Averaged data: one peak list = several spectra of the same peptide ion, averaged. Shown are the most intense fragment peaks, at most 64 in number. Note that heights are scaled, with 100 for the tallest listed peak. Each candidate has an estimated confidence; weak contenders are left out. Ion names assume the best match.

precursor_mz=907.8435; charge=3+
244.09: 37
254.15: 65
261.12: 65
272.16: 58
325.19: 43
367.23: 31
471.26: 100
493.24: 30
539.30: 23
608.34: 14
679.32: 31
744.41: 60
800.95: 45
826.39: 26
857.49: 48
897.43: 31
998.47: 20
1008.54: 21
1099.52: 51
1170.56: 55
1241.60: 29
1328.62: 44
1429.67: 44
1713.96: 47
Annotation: y2 +NQ (261.12), y4 +PL (471.26), y9 (1008.54), b14²⁺ (744.41), b15²⁺ +L (800.95), b16 +L (1713.96), b16²⁺ (857.49), y2-NH3 (244.09), internal PLN (325.19)
Likeliest peptide: LRQAHVALQGDLNALLPALQQPLNQ
Assignment confidence: 0.60
Next best: none

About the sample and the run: In terms of species, the sample is from Escherichia coli. Fragmentation by HCD.